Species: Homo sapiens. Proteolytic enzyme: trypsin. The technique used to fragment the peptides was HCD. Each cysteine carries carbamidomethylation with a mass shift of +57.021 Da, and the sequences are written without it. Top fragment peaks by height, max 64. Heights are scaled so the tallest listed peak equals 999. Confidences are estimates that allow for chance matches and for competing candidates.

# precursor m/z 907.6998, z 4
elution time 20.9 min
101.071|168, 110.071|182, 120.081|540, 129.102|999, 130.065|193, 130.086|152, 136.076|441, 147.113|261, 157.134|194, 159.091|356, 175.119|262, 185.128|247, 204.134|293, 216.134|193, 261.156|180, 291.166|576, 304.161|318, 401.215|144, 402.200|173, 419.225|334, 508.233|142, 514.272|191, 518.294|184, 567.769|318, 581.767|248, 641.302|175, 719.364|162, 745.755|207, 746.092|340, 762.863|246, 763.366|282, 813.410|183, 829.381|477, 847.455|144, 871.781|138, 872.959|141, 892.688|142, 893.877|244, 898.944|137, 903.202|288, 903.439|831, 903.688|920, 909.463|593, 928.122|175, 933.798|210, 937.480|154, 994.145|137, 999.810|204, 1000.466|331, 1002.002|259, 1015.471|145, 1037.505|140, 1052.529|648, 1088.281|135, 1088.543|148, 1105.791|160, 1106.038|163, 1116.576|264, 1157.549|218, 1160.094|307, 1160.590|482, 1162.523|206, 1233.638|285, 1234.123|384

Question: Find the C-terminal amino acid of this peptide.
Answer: K, that is, lysine.

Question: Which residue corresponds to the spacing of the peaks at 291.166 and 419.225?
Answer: Gap of 128.059 observed, consistent with residue mass 128.059 for glutamine (Q).

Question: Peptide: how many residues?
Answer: 31 amino acid residues.

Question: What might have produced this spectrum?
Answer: NRKDAEDWFFSKTEELNREVATNSELVQSGK
Certainty: secure, 99%
Could also be: none found

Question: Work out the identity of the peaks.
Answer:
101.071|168 Imm-Q, 110.071|182 unassigned, 120.081|540 Imm-F, 129.102|999 y1-H2O, 130.065|193 unassigned, 130.086|152 y1-NH3, 136.076|441 unassigned, 147.113|261 y1, 157.134|194 unassigned, 159.091|356 Imm-W, 175.119|262 unassigned, 185.128|247 unassigned, 204.134|293 y2, 216.134|193 int SK, 261.156|180 unassigned, 291.166|576 y3, 304.161|318 unassigned, 401.215|144 y4-H2O, 402.200|173 y4-NH3, 419.225|334 y4, 508.233|142 b8^2, 514.272|191 b4, 518.294|184 y5, 567.769|318 unassigned, 581.767|248 b9^2, 641.302|175 unassigned, 719.364|162 unassigned, 745.755|207 unassigned, 746.092|340 unassigned, 762.863|246 b12^2, 763.366|282 b12^2 M+1, 813.410|183 unassigned, 829.381|477 b7, 847.455|144 y8, 871.781|138 y23^3, 872.959|141 y16^2, 892.688|142 unassigned, 893.877|244 unassigned, 898.944|137 unassigned, 903.202|288 p-H2O^4, 903.439|831 p-NH3^4, 903.688|920 p-NH3^4 M+1, 909.463|593 unassigned, 928.122|175 unassigned, 933.798|210 y24^3, 937.480|154 y17^2, 994.145|137 unassigned, 999.810|204 b25^3, 1000.466|331 unassigned, 1002.002|259 y18^2, 1015.471|145 b8, 1037.505|140 b26^3, 1052.529|648 y19^2, 1088.281|135 unassigned, 1088.543|148 unassigned, 1105.791|160 unassigned, 1106.038|163 unassigned, 1116.576|264 y20^2, 1157.549|218 unassigned, 1160.094|307 y21^2, 1160.590|482 y21^2 M+1, 1162.523|206 b9, 1233.638|285 y22^2, 1234.123|384 unassigned